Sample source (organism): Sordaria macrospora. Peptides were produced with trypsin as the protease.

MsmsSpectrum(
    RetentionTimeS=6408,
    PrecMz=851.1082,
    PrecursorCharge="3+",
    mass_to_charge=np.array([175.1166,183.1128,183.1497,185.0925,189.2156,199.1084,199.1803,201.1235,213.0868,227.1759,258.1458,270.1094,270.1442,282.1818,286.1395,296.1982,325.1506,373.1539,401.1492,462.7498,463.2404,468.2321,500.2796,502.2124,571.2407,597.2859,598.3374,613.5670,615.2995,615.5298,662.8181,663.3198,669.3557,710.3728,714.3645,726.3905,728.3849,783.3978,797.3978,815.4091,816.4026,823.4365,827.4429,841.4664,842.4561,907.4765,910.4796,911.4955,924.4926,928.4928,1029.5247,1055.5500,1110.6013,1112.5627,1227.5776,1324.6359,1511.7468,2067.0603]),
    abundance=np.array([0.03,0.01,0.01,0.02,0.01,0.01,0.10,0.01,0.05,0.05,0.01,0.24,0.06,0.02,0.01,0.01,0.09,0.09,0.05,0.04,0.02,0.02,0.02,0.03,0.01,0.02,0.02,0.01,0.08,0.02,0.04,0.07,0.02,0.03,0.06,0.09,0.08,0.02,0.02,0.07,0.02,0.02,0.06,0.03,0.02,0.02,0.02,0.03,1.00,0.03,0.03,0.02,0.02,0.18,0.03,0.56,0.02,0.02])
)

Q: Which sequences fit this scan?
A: IIDTN(+0.98)GILSISVPDGMPTGAYLFR [very likely, 95%]

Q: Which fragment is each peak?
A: 175.12 is y1 | 183.11 is LS-H2O internal | 185.09 is PD-CO internal | 199.11 is PT internal | 199.18 is a2 | 201.12 is LS internal | 213.09 is PD internal | 227.18 is b2 | 270.11 is PDG internal | 286.14 is N(+0.98)GI internal | 401.15 is PDGM internal | 462.75 is y8++ | 597.29 is b6-H2O | 598.34 is y4 | 615.30 is b6 | 662.82 is y12++ | 710.37 is b7-H2O | 726.39 is y6 | 728.38 is b7 | 827.44 is y7 | 841.47 is b8 | 907.48 is y8-NH3 | 910.48 is b9-H2O | 924.49 is y8 | 928.49 is b9 | 1055.55 is y9 | 1110.60 is b11-H2O | 1112.56 is y10 | 1227.58 is y11 | 1324.64 is y12

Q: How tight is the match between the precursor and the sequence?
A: The m/z calculates to 851.1086, so the error is -0.5 ppm.

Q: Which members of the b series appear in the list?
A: b2, b6, b7, b8 and b9.

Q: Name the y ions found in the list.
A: y1, y4, y6, y7, y8, y9, y10, y11 and y12.